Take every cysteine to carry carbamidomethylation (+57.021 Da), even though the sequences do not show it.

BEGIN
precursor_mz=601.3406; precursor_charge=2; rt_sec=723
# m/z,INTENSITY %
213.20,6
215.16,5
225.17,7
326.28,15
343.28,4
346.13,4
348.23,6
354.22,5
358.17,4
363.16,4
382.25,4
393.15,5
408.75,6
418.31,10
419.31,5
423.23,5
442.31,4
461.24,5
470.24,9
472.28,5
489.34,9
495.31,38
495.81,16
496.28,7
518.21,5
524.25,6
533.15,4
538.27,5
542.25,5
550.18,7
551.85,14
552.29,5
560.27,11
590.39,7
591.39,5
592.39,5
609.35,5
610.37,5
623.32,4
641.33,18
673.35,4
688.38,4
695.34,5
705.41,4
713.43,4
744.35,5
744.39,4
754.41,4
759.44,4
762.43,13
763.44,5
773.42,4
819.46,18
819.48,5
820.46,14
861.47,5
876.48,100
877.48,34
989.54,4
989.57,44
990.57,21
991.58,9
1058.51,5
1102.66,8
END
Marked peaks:
ion	m/z
y4	418.31
y5	489.34
y6	590.39
y7	705.41
y8	762.43
y9	819.46
y10	876.48
y11	989.57
y11^2+	495.31
y12	1102.66
y12^2+	551.85
b2	213.20
b3	326.28
b8	713.43
y5-NH3	472.28
y7-NH3	688.38
y8-H2O	744.35
b8-H2O	695.34
y8 13C	763.44
y10 13C	877.48
y11 13C	990.57
Putative IDs:
* VIIGGGDTATVAK: 99%
Modified residues: none
Theoretical neutral mass: 1200.6714 Da
Error: -4.0 ppm
Bond coverage: 9 of 12
Organism: Saccharomyces cerevisiae
Observed mass: 1200.667 Da
Cleavage: one end was not made by the enzyme

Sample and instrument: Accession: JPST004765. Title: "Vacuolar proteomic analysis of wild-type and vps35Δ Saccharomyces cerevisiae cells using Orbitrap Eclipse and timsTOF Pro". Material from Saccharomyces cerevisiae was analysed. The sample: strain: BY4741; material: isolated vacuoles; genotype: wild type; time: stationary phase. The digestion used trypsin. MS2 resolution: low (0.5 m/z tolerance).